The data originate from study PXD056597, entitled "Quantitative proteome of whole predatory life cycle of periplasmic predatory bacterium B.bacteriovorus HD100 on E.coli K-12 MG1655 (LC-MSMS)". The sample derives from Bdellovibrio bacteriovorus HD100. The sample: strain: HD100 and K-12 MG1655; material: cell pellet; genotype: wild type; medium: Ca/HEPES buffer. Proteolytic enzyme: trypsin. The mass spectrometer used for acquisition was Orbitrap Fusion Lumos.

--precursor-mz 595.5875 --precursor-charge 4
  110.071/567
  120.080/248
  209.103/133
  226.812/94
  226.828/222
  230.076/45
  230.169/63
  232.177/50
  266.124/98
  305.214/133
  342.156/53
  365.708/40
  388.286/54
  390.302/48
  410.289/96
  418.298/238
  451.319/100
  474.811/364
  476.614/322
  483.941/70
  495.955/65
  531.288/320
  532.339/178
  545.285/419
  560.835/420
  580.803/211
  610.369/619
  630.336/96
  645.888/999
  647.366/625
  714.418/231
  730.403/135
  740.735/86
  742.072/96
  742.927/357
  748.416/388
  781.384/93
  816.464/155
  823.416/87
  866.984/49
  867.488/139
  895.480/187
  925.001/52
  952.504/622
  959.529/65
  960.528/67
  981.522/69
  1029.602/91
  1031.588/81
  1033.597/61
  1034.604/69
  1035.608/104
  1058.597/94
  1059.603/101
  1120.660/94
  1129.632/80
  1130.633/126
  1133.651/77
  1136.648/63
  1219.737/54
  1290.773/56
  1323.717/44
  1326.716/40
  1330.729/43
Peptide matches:
- [TMTpro]-INDTFGHAVGDEVIK[TMTpro]R | 99%
Explained intensity: 76%
Bond coverage: 11 of 15
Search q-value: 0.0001
From protein: diguanylate cyclase (Bd3766, Q6MGZ9)
Location: 506-521
Peaks accounted for:
m/z 110.07: imm. H
m/z 120.08: imm. F
m/z 209.10: int(HA)
m/z 230.08: int(ND)
m/z 266.12: int(GHA)
m/z 305.21: intact tag
m/z 342.16: int(FGH)
m/z 390.30: a1
m/z 410.29: y4++
m/z 418.30: b1
m/z 474.81: y5++
m/z 476.61: y10+++
m/z 532.34: b2
m/z 545.29: b7++
m/z 560.84: y7++
m/z 580.80: b8++
m/z 610.37: y8++
m/z 630.34: b9++
m/z 645.89: y9++
m/z 647.37: b3
m/z 714.42: y10++
m/z 730.40: b4-H2O
m/z 742.93: y11++
m/z 748.42: b4
m/z 816.46: y12++
m/z 866.98: y13++
m/z 867.49: a5
m/z 895.48: b5
m/z 952.50: b6
m/z 981.52: y15++
m/z 1120.66: y7
m/z 1219.74: y8
m/z 1290.77: y9